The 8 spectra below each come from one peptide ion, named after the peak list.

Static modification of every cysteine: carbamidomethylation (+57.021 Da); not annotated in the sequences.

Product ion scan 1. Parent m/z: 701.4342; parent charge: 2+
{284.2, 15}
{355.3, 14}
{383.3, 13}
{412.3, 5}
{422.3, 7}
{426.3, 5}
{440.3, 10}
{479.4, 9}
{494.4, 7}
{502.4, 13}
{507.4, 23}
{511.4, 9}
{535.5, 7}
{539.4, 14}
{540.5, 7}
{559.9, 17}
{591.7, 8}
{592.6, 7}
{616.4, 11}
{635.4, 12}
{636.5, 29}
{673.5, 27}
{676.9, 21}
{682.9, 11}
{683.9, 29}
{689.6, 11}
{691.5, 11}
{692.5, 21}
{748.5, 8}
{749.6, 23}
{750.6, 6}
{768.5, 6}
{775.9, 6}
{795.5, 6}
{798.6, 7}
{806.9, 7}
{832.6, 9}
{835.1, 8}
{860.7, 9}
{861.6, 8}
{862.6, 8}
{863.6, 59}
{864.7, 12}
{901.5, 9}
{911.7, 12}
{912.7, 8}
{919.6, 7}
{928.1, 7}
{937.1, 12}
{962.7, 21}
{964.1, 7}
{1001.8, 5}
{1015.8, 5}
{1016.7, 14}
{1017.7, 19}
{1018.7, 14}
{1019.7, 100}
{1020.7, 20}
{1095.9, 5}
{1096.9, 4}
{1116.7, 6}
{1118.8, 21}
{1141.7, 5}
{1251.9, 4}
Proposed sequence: LGLVGVNLTLDGVK[Label:2H(4)]
Conf.: 99%
Elemental formula: C63H108[2H]4N16O19
Precursor mass error: -0.2 ppm
Backbone bonds with an ion: 10 of 13
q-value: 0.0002
Order taken from the database: L1-G2, L10-D11, G12-V13
Identified fragments:
| m/z | ion |
|---|---|
| 535.5 | y5 |
| 636.5 | y6 |
| 749.6 | y7 |
| 863.6 | y8 |
| 962.7 | y9 |
| 1019.7 | y10 |
| 1118.8 | y11 |
| 559.9 | y11^2 |
| 616.4 | y12^2 |
| 284.2 | b3 |
| 383.3 | b4 |
| 440.3 | b5 |
| 539.4 | b6 |
| 1095.9 | b11 |
| 1251.9 | b13 |
| 1001.8 | y10-18 |
| 635.4 | b7-18 |
| 748.5 | b8-18 |
| 355.3 | a4 |
| 412.3 | a5 |
| 511.4 | a6 |
| 692.5 | p-18^2 |
| 750.6 | y7+i |
| 864.7 | y8+i |
| 1020.7 | y10+i |

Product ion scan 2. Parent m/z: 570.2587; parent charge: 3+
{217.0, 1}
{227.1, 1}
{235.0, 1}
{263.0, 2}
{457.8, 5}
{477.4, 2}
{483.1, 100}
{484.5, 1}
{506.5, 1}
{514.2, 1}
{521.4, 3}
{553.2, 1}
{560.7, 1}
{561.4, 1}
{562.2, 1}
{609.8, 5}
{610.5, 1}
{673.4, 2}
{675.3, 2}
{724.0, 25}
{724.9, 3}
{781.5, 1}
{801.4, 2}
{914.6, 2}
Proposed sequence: FDPMGQQTCSAHPAR[Label:13C(6)]
Conf.: 90%
Elemental formula: C64[13C]6H107N23O23S2
Precursor mass error: -0.6 ppm
Backbone bonds with an ion: 3 of 14
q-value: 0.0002
Order taken from the database: P3-M4, G5-R15
Identified fragments:
| m/z | ion |
|---|---|
| 609.8 | y11^2 |
| 724.0 | y13^2 |
| 483.1 | y13^3 |
| 521.4 | y14^3 |
| 263.0 | b2 |

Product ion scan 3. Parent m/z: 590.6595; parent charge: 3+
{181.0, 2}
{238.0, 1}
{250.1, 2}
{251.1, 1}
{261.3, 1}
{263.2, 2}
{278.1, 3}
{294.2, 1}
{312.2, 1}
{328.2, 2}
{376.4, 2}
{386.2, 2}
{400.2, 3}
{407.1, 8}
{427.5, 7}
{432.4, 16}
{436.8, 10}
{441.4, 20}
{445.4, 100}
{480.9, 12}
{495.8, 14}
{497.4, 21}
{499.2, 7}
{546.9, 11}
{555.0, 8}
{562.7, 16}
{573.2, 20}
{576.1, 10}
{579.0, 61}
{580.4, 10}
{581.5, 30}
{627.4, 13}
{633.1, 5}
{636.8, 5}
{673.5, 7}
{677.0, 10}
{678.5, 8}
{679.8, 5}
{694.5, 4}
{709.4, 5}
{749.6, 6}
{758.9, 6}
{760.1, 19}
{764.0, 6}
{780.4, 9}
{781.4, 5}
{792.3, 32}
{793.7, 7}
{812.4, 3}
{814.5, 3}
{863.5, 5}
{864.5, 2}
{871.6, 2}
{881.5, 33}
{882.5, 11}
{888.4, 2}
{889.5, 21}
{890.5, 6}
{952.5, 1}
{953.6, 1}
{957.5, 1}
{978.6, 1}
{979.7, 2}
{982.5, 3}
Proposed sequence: FDHVPLATPNGDVLIR[Label:13C(6)]
Conf.: 99%
Elemental formula: C74[13C]6H126N22O23
Precursor mass error: -0.0 ppm
Backbone bonds with an ion: 9 of 15
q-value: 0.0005
Order taken from the database: F1-H3, P5-L6, G11-L14
Identified fragments:
| m/z | ion |
|---|---|
| 181.0 | y1 |
| 294.2 | y2 |
| 678.5 | y6 |
| 792.3 | y7 |
| 889.5 | y8 |
| 445.4 | y8^2 |
| 495.8 | y9^2 |
| 400.2 | b3 |
| 499.2 | b4 |
| 709.4 | b6 |
| 780.4 | b7 |
| 881.5 | b8 |
| 441.4 | b8^2 |
| 978.6 | b9 |
| 546.9 | b10^2 |
| 871.6 | y8-18 |
| 579.0 | y11-18^2 |
| 627.4 | y12-18^2 |
| 677.0 | y13-18^2 |
| 863.5 | b8-18 |
| 432.4 | b8-18^2 |
| 480.9 | b9-18^2 |
| 781.4 | b7+i |
| 864.5 | b8-18+i |
| 882.5 | b8+i |
| 890.5 | y8+i |

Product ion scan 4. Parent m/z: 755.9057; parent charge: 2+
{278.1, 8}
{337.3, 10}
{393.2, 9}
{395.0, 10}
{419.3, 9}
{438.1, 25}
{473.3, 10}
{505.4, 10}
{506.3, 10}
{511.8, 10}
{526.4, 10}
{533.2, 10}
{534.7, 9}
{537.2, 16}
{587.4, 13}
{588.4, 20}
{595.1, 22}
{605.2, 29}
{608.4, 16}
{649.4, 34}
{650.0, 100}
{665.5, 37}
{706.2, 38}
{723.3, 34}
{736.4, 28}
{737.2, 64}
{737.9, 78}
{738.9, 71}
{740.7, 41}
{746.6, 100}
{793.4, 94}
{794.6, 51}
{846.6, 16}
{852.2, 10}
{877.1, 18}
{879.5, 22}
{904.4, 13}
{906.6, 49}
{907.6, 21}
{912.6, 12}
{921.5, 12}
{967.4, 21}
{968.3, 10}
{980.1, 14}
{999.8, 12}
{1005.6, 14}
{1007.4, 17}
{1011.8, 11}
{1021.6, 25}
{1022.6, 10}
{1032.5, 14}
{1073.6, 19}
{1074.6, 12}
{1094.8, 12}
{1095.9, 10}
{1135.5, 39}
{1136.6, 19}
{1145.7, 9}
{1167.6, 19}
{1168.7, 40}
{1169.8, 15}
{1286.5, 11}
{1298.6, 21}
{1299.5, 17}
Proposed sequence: VLYNDLGAQVTEGK[Label:2H(4)]
Conf.: 99%
Elemental formula: C66H103[2H]4N17O23
Precursor mass error: -0.6 ppm
Backbone bonds with an ion: 11 of 13
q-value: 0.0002
Order taken from the database: E12-K14
Identified fragments:
| m/z | ion |
|---|---|
| 337.3 | y3 |
| 438.1 | y4 |
| 537.2 | y5 |
| 665.5 | y6 |
| 736.4 | y7 |
| 793.4 | y8 |
| 906.6 | y9 |
| 1021.6 | y10 |
| 1135.5 | y11 |
| 1298.6 | y12 |
| 650.0 | y12^2 |
| 706.2 | y13^2 |
| 605.2 | b5 |
| 846.6 | b8 |
| 1073.6 | b10 |
| 473.3 | b4-17 |
| 746.6 | p-18^2 |
| 794.6 | y8+i |
| 907.6 | y9+i |
| 1022.6 | y10+i |
| 1074.6 | b10+i |
| 1136.6 | y11+i |
| 1299.5 | y12+i |

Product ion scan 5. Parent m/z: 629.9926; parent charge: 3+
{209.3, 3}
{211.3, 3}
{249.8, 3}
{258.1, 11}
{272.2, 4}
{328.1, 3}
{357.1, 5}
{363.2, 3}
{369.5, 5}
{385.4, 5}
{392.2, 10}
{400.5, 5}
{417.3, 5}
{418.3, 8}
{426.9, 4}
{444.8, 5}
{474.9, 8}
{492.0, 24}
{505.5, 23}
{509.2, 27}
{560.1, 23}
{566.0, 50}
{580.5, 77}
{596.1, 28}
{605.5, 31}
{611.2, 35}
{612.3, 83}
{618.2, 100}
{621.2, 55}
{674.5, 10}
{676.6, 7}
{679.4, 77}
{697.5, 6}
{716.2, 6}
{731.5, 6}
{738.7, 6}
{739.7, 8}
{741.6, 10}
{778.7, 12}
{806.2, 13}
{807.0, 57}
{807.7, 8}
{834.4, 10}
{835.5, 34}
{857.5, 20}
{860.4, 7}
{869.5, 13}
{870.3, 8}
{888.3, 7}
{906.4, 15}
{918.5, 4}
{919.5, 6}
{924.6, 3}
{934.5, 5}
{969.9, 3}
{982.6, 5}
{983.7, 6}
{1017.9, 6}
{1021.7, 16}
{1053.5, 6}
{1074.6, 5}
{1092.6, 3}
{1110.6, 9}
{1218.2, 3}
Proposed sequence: SSTPPGESYFGVSSLQLK[Label:2H(4)]
Conf.: 90%
Elemental formula: C84H126[2H]4N20O29
Precursor mass error: -0.2 ppm
Backbone bonds with an ion: 9 of 17
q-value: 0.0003
Order taken from the database: P4-Y9, Q16-L17
Identified fragments:
| m/z | ion |
|---|---|
| 392.2 | y3 |
| 505.5 | y4 |
| 679.4 | y6 |
| 778.7 | y7 |
| 835.5 | y8 |
| 418.3 | y8^2 |
| 982.6 | y9 |
| 492.0 | y9^2 |
| 807.0 | y15^2 |
| 857.5 | y16^2 |
| 906.4 | b9 |
| 1053.5 | b10 |
| 1110.6 | b11 |
| 605.5 | b12^2 |
| 869.5 | b17^2 |
| 258.1 | b3-18 |
| 509.2 | b6-18 |
| 888.3 | b9-18 |
| 444.8 | b9-18^2 |
| 860.4 | b17-18^2 |

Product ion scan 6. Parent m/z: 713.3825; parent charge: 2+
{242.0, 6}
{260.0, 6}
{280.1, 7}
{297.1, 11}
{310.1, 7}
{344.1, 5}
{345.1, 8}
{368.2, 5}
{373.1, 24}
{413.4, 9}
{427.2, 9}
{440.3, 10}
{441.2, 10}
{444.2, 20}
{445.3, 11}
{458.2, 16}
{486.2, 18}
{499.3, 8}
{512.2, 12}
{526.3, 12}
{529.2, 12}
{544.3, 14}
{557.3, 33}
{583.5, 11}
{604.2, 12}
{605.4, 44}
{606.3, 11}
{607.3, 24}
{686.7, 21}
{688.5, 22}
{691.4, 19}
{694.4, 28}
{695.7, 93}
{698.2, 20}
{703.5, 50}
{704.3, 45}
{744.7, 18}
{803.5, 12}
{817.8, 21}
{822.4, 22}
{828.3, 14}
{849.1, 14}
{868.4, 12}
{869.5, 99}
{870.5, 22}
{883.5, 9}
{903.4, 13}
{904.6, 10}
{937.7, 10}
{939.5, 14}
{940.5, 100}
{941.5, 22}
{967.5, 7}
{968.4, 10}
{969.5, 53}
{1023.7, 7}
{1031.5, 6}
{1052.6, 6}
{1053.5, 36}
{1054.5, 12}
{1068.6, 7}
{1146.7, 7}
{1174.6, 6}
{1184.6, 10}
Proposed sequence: IGAMLAYTPLDEK[Label:2H(4)]
Conf.: 99%
Elemental formula: C64H100[2H]4N14O20S
Precursor mass error: -1.3 ppm
Backbone bonds with an ion: 7 of 12
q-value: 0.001
Order taken from the database: I1-A3, Y7-T8, P9-L10, E12-K13
Identified fragments:
| m/z | ion |
|---|---|
| 280.1 | y2 |
| 605.4 | y5 |
| 869.5 | y7 |
| 940.5 | y8 |
| 1053.5 | y9 |
| 1184.6 | y10 |
| 242.0 | b3 |
| 373.1 | b4 |
| 486.2 | b5 |
| 557.3 | b6 |
| 1031.5 | b10 |
| 1146.7 | b11 |
| 458.2 | a5 |
| 606.3 | y5+i |
| 870.5 | y7+i |
| 941.5 | y8+i |
| 1054.5 | y9+i |

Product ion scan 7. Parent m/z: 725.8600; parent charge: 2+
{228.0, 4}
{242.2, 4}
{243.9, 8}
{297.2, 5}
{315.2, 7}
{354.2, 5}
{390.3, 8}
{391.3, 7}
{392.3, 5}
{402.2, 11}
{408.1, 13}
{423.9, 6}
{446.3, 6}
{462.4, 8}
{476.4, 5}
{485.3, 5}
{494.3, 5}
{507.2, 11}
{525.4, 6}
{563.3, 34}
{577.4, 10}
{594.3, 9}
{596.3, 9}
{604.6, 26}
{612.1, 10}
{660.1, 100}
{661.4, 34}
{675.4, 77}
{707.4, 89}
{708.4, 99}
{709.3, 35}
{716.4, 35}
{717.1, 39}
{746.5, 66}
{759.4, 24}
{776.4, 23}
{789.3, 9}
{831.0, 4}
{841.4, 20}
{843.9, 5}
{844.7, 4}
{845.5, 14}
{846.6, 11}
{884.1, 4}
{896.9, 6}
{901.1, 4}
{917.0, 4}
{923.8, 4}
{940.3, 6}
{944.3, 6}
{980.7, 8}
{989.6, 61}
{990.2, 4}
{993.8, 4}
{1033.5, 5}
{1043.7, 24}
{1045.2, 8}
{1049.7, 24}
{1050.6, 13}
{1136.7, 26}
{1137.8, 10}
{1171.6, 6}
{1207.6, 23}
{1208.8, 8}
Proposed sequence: NEASGM[Oxidation]VAPAVQEK[Label:2H(4)]
Conf.: 99%
Elemental formula: C59H95[2H]4N17O23S
Precursor mass error: -1.2 ppm
Backbone bonds with an ion: 8 of 13
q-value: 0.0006
Order taken from the database: N1-E2, G5-M6, P9-A10, V11-Q12, E13-K14
Identified fragments:
| m/z | ion |
|---|---|
| 507.2 | y4 |
| 675.4 | y6 |
| 746.5 | y7 |
| 845.5 | y8 |
| 1049.7 | y10 |
| 525.4 | y10^2 |
| 1136.7 | y11 |
| 1207.6 | y12 |
| 604.6 | y12^2 |
| 315.2 | b3 |
| 402.2 | b4 |
| 776.4 | b8 |
| 1171.6 | b12 |
| 390.3 | y3-18 |
| 297.2 | b3-18 |
| 759.4 | b8-17 |
| 717.1 | p-18^2 |
| 1050.6 | y10+i |
| 1137.8 | y11+i |

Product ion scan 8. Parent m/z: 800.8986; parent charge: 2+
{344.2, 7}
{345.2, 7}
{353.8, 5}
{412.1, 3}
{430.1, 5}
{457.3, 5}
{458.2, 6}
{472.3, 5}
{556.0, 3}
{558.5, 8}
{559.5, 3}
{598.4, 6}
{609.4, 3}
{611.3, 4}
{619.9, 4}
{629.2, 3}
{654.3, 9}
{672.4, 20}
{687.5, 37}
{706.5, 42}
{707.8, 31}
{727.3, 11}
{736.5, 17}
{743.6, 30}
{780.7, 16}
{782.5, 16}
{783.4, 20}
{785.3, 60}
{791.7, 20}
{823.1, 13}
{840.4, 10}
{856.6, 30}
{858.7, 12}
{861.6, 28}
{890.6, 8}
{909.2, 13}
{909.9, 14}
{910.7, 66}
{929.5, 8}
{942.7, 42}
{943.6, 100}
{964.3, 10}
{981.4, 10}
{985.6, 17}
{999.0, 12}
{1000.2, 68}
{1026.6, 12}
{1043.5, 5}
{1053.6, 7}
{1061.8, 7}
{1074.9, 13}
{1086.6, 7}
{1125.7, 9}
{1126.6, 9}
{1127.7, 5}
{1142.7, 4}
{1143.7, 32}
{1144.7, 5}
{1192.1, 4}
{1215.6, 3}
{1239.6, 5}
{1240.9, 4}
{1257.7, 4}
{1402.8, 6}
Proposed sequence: GGDDLGTEIANTLYR[Label:13C(6)]
Conf.: 99%
Elemental formula: C61[13C]6H107N19O26
Precursor mass error: -0.6 ppm
Backbone bonds with an ion: 10 of 14
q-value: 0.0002
Order taken from the database: G1-D4, Y14-R15
Identified fragments:
| m/z | ion |
|---|---|
| 344.2 | y2 |
| 457.3 | y3 |
| 558.5 | y4 |
| 672.4 | y5 |
| 743.6 | y6 |
| 856.6 | y7 |
| 985.6 | y8 |
| 1086.6 | y9 |
| 1143.7 | y10 |
| 345.2 | b4 |
| 458.2 | b5 |
| 929.5 | b10 |
| 1043.5 | b11 |
| 1257.7 | b13 |
| 654.3 | y5-18 |
| 1125.7 | y10-18 |
| 619.9 | y11-18^2 |
| 598.4 | b7-18 |
| 727.3 | b8-18 |
| 840.4 | b9-18 |
| 1026.6 | b11-17 |
| 1402.8 | b14-18 |
| 791.7 | p-18^2 |
| 559.5 | y4+i |
| 1144.7 | y10+i |

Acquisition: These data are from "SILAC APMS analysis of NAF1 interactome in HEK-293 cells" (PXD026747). Sample from Homo sapiens. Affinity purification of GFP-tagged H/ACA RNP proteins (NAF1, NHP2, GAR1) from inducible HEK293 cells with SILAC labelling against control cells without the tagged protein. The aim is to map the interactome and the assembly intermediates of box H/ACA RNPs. SILAC (light/medium/heavy) GFP-Trap IP, SDS-PAGE, ten gel slices, in-gel trypsin digestion, nanoLC on LTQ Orbitrap Elite, CID in ion trap. enzyme=trypsin. The experiment used LTQ Orbitrap Elite as its mass spectrometer. Expect fragment mass errors of up to 0.5 m/z.